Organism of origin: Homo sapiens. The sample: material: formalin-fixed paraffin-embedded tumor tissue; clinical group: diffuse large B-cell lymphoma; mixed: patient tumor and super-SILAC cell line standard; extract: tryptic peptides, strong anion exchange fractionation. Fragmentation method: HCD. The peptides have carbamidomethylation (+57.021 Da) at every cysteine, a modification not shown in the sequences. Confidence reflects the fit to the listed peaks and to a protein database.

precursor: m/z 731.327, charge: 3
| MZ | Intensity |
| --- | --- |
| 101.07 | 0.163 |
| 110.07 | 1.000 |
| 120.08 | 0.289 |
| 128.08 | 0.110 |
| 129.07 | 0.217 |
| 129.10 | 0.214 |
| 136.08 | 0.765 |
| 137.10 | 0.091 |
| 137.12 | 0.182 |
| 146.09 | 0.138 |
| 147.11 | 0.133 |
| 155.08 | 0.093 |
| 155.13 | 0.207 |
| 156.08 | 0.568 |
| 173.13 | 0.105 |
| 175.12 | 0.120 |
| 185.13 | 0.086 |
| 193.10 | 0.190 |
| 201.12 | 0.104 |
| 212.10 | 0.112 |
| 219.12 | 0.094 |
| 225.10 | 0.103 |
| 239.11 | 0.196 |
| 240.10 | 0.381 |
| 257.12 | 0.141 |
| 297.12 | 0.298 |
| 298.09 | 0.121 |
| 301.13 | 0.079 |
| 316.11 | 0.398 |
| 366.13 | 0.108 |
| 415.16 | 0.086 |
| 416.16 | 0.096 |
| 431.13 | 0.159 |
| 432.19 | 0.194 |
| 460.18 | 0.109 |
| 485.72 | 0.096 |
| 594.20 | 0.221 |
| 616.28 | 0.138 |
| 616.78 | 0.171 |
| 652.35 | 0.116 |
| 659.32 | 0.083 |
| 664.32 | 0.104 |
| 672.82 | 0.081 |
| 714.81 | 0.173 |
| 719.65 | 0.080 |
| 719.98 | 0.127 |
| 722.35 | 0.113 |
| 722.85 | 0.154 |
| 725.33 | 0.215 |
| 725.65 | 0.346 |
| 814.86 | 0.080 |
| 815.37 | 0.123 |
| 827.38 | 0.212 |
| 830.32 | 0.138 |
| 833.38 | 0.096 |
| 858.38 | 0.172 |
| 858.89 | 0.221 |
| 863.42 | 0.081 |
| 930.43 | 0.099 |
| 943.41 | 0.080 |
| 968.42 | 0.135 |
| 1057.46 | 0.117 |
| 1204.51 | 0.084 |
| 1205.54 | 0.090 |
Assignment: QQGYSTVSHFNIVHYDCH [confident]
PTMs: only the fixed ones; Calculated monoisotopic mass: 2190.9541 Da; Intensity explained: 72%; Protein match: E3 ubiquitin-protein ligase UBR4 (UBR4, Q5T4S7); Protein positions: 4874-4891; Organism: Homo sapiens
Assignments: imm H at 110.07 | imm Y at 136.08 | y1 at 156.08 | y2 at 316.11 | b2-NH3 at 240.10 | prec-NH3³⁺ at 725.65 | b3-NH3 at 297.12 | imm F at 120.08 | y4 at 594.20 | y14²⁺ M+1 at 858.89 | prec-H2O³⁺ at 725.33 | b2-H2O at 239.11 | y11²⁺ at 714.81 | y14²⁺ at 858.38 | b11-NH3²⁺ at 616.78 | a1 at 101.07 | y3 at 431.13 | b13-NH3²⁺ at 722.85 | b2 at 257.12 | b11-H2O²⁺ at 616.28 | y6 at 830.32 | y16²⁺ at 968.42 | y13²⁺ M+1 at 815.37 | y2-H2O at 298.09 | y8 at 1057.46 | b13-H2O²⁺ at 722.35 | b4-NH3 at 460.18 | y5²⁺ at 366.13 | TV-CO internal at 173.13 | TV internal at 201.12 | SH internal at 225.10 | b16-NH3²⁺ at 930.43 | b9-H2O²⁺ at 485.72 | b8-H2O at 833.38 | HYD internal at 416.16 | y9 at 1204.51 | b12-H2O²⁺ at 672.82 | y7 at 943.41 | y13²⁺ at 814.86 | HY internal at 301.13